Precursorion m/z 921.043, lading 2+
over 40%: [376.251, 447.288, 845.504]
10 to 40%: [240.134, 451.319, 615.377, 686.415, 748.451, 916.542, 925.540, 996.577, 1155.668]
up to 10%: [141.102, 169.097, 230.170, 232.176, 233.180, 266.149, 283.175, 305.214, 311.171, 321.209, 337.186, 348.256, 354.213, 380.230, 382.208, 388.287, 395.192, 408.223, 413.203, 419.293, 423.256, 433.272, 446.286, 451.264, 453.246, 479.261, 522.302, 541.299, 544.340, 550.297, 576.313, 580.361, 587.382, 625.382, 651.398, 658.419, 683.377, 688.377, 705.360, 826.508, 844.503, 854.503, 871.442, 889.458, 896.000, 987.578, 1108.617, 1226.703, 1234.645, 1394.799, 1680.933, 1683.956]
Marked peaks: 845.504 -> y5, 447.288 -> b2, 376.251 -> b1, 686.415 -> b5, 615.377 -> b4, 451.319 -> y1, 748.451 -> y4, 996.577 -> b9, 1155.668 -> y9, 916.542 -> y6, 925.540 -> b8, 240.134 -> int. APA, 305.214 -> tag ion, 580.361 -> y2, 348.256 -> a1, 311.171 -> int. APAA, 419.293 -> a2, 587.382 -> a4, 854.503 -> b7, 658.419 -> a5, 408.223 -> int. PAAPA, 651.398 -> y3, 479.261 -> int. PAAPAA, 169.097 -> int. AP, 395.192 -> int. PPAE, 1394.799 -> y12, 987.578 -> y7, 337.186 -> int. PAAP, 826.508 -> a7, 544.340 -> b3, 266.149 -> int. APP, 1226.703 -> y10, 141.102 -> int. AP-CO
ID: [TMTpro]-AAPAAPAAAPPAEK[TMTpro] (firm, 99%)
Molecular formula: C71[13C]14H139N17[15N]4O23
Theoretical neutral mass: 1840.0704 Da
Intensity explained: 84%
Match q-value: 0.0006
Taxon: Mus musculus
Termini: one end was not made by the enzyme

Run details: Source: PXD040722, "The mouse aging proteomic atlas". Species: Mus musculus. Sample details: strain: C57BL/6J; genotype: wild type; mixed in run: ages 6, 15, 24 and 30 months. The peptides come from proteins digested with trypsin. Instrument for these spectra: Orbitrap Fusion Lumos.